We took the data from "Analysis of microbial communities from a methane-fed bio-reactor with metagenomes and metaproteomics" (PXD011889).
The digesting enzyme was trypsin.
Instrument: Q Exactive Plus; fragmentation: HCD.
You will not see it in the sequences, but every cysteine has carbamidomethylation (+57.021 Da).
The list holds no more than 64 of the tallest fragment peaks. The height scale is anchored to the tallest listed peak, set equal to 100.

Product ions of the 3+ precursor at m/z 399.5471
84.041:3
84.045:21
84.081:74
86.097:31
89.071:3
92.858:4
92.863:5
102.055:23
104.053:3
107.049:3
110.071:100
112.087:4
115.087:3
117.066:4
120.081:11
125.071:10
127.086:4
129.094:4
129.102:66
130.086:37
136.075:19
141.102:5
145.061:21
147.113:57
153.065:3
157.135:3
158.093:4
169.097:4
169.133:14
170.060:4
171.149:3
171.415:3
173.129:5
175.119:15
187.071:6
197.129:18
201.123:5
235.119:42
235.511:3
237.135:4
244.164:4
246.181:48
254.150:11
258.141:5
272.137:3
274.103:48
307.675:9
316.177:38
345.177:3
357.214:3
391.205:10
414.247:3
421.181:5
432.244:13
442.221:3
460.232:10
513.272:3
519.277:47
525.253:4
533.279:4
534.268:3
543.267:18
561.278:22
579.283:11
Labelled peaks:
- 147.113: y1
- 246.181: y2
- 432.244: y4
- 519.277: y5
- 235.119: b2
- 391.205: b4
- 579.283: b6
- 129.102: y1-H2O
- 130.086: y1-NH3
- 357.214: y3-H2O
- 316.177: b3-H2O
- 460.232: b5-H2O
- 561.278: b6-H2O
- 117.066: int(GS-CO)
- 145.061: int(GS)
- 169.133: int(PV-CO)
- 173.129: int(TV-CO)
- 187.071: int(GE)
- 197.129: int(PV)
- 201.123: int(TV)
- 254.150: int(PVG)
- 274.103: int(SGE)
- 345.177: int(VGST)
- 84.045: imm E-H2O
- 84.081: imm K-NH3
- 102.055: imm E
- 110.071: imm H
Interpretation: HPVGSTVSGEVK
ID confidence: 99%
Chemical formula: C51H85N15O18 | Precursor mass error: -0.2 ppm | Bond coverage: 7 of 11 | Neutral mass: 1195.619 Da | Order not shown by the fragments: H1-P2, V3-G4, S5-T6, G9-E10